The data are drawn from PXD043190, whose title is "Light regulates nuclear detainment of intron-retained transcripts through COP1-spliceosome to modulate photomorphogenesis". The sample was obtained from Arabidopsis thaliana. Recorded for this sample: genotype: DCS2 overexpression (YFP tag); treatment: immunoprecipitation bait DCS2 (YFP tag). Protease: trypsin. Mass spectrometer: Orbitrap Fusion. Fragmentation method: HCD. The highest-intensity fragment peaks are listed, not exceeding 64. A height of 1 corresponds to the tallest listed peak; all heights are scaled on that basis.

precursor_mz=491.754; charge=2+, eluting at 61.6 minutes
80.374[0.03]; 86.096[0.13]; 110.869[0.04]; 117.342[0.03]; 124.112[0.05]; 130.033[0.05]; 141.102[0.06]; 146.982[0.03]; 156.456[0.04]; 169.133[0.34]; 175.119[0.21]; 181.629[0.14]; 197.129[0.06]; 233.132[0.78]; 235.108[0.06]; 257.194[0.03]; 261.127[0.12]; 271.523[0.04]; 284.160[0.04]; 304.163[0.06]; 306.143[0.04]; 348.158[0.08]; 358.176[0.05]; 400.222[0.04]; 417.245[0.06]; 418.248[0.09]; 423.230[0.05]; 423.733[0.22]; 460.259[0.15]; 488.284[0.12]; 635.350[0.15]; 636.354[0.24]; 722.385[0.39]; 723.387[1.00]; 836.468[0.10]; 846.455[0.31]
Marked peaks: 233.132 is a2; 722.385 is y6; 175.119 is y1; 635.350 is y5; 86.096 is Imm-L/I; 261.127 is b2; 488.284 is y4; 348.158 is b3; 417.245 is y3; 197.129 is b2-CH4SO; 304.163 is y2; 306.143 is SFA internal; 284.160 is b3-CH4SO; 400.222 is y3-NH3
Likeliest peptide: M[Oxidation]ISFALER
Chance of being right: 99%
PTMs: oxidation on M1
Backbone bonds with an ion: 6 of 7
Measured neutral mass: 981.493 Da
Cleavage: one end was not made by the enzyme
Residues whose order the peaks leave open: M1-I2